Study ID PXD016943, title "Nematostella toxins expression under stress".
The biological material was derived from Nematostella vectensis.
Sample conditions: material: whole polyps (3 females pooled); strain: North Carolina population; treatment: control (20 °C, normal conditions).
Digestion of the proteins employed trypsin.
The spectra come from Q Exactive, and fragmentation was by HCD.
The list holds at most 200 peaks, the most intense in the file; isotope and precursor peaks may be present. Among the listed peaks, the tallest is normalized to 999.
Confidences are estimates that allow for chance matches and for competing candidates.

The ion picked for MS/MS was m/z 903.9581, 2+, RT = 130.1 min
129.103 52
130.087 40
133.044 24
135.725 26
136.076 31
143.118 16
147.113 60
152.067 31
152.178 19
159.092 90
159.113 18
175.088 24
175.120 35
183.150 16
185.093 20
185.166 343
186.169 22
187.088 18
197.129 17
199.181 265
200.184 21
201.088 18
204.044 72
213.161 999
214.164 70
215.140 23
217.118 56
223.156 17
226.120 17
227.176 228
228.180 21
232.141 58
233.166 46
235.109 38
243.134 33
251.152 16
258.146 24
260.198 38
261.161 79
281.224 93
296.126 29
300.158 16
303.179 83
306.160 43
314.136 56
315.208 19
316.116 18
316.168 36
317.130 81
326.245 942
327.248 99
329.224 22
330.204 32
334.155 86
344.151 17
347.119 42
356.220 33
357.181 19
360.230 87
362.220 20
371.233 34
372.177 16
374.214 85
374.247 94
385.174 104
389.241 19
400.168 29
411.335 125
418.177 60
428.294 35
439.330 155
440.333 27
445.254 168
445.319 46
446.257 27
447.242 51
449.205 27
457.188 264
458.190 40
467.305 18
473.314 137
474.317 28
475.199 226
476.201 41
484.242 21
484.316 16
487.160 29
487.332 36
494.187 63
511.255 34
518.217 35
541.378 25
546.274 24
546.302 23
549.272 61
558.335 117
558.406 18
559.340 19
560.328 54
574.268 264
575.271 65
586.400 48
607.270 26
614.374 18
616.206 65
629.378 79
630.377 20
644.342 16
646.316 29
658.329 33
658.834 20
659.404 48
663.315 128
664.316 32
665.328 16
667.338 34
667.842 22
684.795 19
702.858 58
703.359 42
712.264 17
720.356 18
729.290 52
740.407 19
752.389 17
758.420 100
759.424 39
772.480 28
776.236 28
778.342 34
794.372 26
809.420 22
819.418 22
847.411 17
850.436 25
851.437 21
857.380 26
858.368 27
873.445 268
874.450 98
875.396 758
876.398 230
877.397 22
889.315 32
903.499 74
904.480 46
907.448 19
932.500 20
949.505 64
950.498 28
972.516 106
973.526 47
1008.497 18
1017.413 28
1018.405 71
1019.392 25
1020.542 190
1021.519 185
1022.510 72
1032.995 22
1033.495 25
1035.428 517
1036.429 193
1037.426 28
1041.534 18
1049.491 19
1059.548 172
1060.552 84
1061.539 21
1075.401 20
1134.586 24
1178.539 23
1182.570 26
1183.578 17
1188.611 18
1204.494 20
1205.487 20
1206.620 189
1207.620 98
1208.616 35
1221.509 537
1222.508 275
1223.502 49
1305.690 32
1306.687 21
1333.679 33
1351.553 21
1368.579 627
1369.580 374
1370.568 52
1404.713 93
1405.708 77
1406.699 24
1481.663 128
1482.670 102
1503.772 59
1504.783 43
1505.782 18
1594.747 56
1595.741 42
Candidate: LVLIFWC[+57.0215]PDNC[+57.0215]EIK
Conf.: almost certain, 99%
Formula: C83H127N19O22S2
Share of listed intensity explained: 59%
Bonds covered: 13 of 13
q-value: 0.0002
Protein match: ADF-H domain-containing protein (NEMVEDRAFT_v1g236923, A7S4X7)
Organism: Nematostella vectensis
Residues whose order the peaks leave open: none
Annotation:
213.161: b2
326.245: b3
875.396: y7
1368.579: y10
1221.509: y9
1035.428: y8
1369.580: y10 iso1
185.166: a2
1222.508: y9 iso1
199.181: int LI-CO
876.398: y7 iso1
227.176: int LI
1036.429: y8 iso1
439.330: b4
473.314: int VLIF
663.315: y5
1481.663: y11
411.335: a4
1482.670: y11 iso1
327.248: b3 iso1
374.247: int LIF
159.092: Imm-W
334.155: int FW
261.161: int IF
1018.405: y8-NH3
214.164: b2 iso1
616.206: int PDNC[+57.0215]E
494.187: int FWC[+57.0215]
549.272: y4
147.113: y1
1594.747: y12
560.328: int LIFW
129.103: y1-H2O
729.290: int PDNC[+57.0215]EI
447.242: int IFW
1223.502: y9 iso2
586.400: b5
233.166: int IF-CO
306.160: int FW-CO
347.119: int WC[+57.0215]
1595.741: y12 iso1
130.087: y1-NH3
260.198: y2
518.217: y8^2
778.342: y6
371.233: y3-H2O
243.134: int EI
664.316: y5 iso1
487.160: int C[+57.0215]PDN
772.480: b6
1037.426: y8 iso2
474.317: int VLIF iso1
1017.413: y8-H2O
858.368: y7-NH3
440.333: b4 iso1
607.270: int IFWC[+57.0215]
857.380: y7-H2O
133.044: Imm-C(cam)
215.140: int EI-CO
877.397: y7 iso2
186.169: a2 iso1
1351.553: y10-NH3
228.180: int LI iso1
200.184: int LI-CO iso1
389.241: y3
684.795: y10^2
558.406: a5
847.411: y13^2